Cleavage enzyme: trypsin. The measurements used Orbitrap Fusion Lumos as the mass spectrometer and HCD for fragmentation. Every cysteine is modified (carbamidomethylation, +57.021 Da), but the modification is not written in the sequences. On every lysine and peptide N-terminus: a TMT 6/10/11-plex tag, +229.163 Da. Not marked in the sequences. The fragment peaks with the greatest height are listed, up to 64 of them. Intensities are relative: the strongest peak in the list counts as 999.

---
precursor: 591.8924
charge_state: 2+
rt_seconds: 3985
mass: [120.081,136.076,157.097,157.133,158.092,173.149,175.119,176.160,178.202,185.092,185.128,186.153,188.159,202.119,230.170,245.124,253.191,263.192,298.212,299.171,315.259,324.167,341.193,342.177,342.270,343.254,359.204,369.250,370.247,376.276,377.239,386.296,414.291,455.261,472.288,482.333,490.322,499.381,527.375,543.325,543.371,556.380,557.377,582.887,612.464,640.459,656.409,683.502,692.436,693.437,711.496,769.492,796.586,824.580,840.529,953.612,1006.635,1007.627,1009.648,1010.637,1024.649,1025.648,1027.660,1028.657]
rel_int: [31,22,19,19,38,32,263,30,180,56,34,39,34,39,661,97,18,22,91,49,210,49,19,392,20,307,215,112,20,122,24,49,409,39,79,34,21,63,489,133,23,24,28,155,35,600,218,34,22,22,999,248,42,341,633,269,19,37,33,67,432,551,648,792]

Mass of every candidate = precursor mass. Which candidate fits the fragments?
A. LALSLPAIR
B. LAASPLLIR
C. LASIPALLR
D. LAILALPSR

Answer D: LAILALPSR. Count of matched b and y ions: 7 for A, 5 for B, 5 for C and 13 for D.

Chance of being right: 0.99
Marked peaks:
157.097: internal PS-CO
157.133: internal AI-CO
158.092: y1-NH3
175.119: y1
185.092: internal PS
185.128: internal AI
230.170: whole tag
245.124: y2-NH3
298.212: internal AIL
315.259: a1
341.193: y3-H2O
342.177: y3-NH3
343.254: b1
359.204: y3
369.250: internal AILA
386.296: a2
414.291: b2
455.261: y4-NH3
472.288: y4
499.381: a3
527.375: b3
543.325: y5
582.887: parent-H2O^2
612.464: a4
640.459: b4
656.409: y6
683.502: a5
711.496: b5
769.492: y7
796.586: a6
824.580: b6
840.529: y8